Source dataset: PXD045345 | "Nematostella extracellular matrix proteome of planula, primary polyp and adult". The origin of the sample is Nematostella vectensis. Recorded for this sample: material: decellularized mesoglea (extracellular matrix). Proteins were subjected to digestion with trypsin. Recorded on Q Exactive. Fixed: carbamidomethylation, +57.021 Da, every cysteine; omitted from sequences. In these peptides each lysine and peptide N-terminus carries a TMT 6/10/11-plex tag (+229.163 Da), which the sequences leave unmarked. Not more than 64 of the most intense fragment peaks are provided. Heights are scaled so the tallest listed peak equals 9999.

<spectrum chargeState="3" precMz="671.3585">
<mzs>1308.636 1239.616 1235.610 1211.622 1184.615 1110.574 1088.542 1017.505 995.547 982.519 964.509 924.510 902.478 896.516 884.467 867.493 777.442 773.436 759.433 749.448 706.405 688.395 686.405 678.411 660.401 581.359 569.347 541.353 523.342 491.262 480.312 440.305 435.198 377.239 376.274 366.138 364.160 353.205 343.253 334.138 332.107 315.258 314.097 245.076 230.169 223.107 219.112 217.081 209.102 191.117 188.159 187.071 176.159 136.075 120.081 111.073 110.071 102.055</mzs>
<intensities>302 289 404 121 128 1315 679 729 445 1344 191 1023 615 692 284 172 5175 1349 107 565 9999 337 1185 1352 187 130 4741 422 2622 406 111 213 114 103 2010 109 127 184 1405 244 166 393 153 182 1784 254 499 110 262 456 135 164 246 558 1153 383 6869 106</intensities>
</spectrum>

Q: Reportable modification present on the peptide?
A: None to report.

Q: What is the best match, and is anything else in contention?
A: LPEHAFADESYFK, high

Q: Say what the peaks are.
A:
706.405 b4
110.071 imm. H
777.442 b5
569.347 b3
523.342 y2
376.274 y1
230.169 cleaved tag
343.253 b1
678.411 a4
773.436 y4
1110.574 b8
686.405 y3
120.081 imm. F
924.510 b6
1017.505 y6
896.516 a6
1088.542 y7
902.478 y5
749.448 a5
136.075 imm. Y
219.112 internal AF
191.117 internal AF-28
995.547 b7
541.353 a3
1235.610 y8
315.258 a1
111.073 imm. H 13C
688.395 b4-18
1308.636 b10-18
1239.616 b9
884.467 y5-18
209.102 internal HA
334.138 internal FAD
440.305 b2
245.076 internal DE
332.107 internal DES
187.071 internal AD
314.097 internal DES-18
364.160 internal PEH
1211.622 a9
435.198 internal PEHA
217.081 internal ES
759.433 b5-18
102.055 imm. E

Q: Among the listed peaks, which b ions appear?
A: b1, b2, b3, b4, b5, b6, b7, b8 and b9.

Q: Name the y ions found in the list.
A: y1, y2, y3, y4, y5, y6, y7 and y8.

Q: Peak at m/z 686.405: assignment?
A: For m/z 686.405, the assignment is y3: the last 3 residues (YFK), charge 1+.